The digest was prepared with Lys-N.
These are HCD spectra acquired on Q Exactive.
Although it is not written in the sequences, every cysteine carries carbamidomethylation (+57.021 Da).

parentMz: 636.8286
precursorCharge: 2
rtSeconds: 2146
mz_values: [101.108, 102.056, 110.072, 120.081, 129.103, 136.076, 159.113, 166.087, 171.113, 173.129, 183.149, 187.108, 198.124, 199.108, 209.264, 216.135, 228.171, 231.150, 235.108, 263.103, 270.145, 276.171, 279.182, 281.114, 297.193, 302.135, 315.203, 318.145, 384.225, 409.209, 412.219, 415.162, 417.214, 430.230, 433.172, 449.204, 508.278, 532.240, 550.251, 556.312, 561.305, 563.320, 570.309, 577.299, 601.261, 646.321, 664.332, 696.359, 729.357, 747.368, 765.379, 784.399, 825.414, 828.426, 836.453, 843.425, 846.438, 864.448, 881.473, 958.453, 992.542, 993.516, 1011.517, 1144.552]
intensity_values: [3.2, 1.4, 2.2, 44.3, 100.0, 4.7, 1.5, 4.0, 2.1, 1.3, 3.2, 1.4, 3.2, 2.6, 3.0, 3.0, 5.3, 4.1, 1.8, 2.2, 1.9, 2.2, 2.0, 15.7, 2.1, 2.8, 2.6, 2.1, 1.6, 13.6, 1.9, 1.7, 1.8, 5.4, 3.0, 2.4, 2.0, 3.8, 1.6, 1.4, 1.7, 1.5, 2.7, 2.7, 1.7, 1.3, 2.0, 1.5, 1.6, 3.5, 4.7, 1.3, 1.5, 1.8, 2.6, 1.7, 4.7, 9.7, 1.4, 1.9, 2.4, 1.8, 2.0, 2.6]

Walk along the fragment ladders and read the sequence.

A precursor at m/z 636.8286 with charge 2+ means a neutral mass of 1271.643 Da.

We read the y series from the C-terminus, starting from water plus a proton (19.018):
y2 281.114: +262.096 = a mass that would fit D + F, or M + M
y3 409.209: +128.095 = K
y4 508.278: +99.069 = V
y6 696.359: +188.081 = a mass that would fit G + M, or S + T
y7 843.425: +147.066 = F
y8 958.453: +115.028 = D
y ion 1144.552: +186.099 = a mass that would fit W, or S + V
Remainder from the last y ion to MH+: 128.10 = K

Start at 1.007 (a proton) and follow the b series from the N-terminus:
b2 216.135: +215.128 = a mass that would fit K + S
b3 315.203: +99.068 = V
b4 430.230: +115.027 = D
b5 577.299: +147.069 = F
b6 664.332: +87.033 = S
b7 765.379: +101.047 = T
b8 864.448: +99.069 = V
b9 992.542: +128.094 = K
From the last b ion to the whole peptide (MH+ - H2O): 262.10 = a mass that would fit D + F, or M + M

The complement of y 1144.552 lies 87.03 from b 216.135: S

From these steps alone: KSVDFSTVK[gap 262.096].

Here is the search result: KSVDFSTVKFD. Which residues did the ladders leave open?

262.096: FD, 262.095 by calculation
Peptide mass: 1271.640 Da (calculated).

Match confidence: confident, 99%
Fragment ions: 101.11 -> a1, 120.08 -> imm(F), 159.11 -> internal SV-CO, 187.11 -> internal SV, 198.12 -> b2-H2O, 199.11 -> b2-NH3, 216.14 -> b2, 228.17 -> internal VK, 235.11 -> internal FS, 263.10 -> y2-H2O, 276.17 -> internal KF, 281.11 -> y2, 297.19 -> b3-H2O, 302.14 -> internal SVD, 315.20 -> b3, 409.21 -> y3, 412.22 -> b4-H2O, 430.23 -> b4, 449.20 -> internal SVDF, 508.28 -> y4, 561.31 -> b10-H2O(2+), 570.31 -> b10(2+), 577.30 -> b5, 646.32 -> b6-H2O, 664.33 -> b6, 696.36 -> y6, 747.37 -> b7-H2O, 765.38 -> b7, 825.41 -> y7-H2O, 836.45 -> a8, 843.43 -> y7, 846.44 -> b8-H2O, 864.45 -> b8, 958.45 -> y8, 992.54 -> b9, 1144.55 -> y10